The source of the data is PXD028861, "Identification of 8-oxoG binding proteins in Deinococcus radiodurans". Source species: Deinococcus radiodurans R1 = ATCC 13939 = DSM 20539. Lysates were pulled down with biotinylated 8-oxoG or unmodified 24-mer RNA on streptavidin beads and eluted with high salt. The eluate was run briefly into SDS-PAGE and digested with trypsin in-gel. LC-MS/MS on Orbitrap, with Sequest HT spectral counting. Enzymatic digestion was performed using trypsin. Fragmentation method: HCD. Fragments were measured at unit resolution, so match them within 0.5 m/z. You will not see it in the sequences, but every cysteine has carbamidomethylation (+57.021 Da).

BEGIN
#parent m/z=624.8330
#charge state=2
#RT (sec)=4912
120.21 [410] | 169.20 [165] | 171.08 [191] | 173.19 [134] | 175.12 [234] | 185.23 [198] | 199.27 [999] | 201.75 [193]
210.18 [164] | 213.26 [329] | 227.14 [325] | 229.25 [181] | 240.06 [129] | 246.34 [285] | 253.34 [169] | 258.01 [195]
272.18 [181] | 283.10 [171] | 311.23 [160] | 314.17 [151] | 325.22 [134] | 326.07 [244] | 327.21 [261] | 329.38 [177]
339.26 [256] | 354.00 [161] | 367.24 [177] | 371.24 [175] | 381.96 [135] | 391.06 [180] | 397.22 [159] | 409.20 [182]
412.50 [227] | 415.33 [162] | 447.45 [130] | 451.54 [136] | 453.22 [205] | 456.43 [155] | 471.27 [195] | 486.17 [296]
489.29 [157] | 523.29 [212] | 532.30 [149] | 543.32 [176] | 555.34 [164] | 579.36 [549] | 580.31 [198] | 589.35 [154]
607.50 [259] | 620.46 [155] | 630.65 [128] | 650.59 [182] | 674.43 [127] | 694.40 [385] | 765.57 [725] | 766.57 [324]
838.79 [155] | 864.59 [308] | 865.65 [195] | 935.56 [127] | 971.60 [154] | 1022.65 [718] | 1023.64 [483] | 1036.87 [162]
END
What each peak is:
120.21: Imm-F
175.12: y1
199.27: a2
227.14: b2
229.25: y2-NH3
246.34: y2
314.17: b3
367.24: b4-H2O
456.43: a5
555.34: b6
579.36: y5
580.31: y5 isotope
694.40: y6
765.57: y7
766.57: y7 isotope
864.59: y8
865.65: y8 isotope
935.56: y9
1022.65: y10
1023.64: y10 isotope
Candidates, best first:
- LLSAVADAFDAR | 99%
PTMs: none
Elemental formula: C55H89N15O18
Calculated monoisotopic mass: 1247.6510 Da
Backbone bonds with an ion: 8 of 11
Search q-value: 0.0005
Protein: Protein translocase subunit SecA (secA, Q9RWU0)
Protein positions: 773-784
Taxon: Deinococcus radiodurans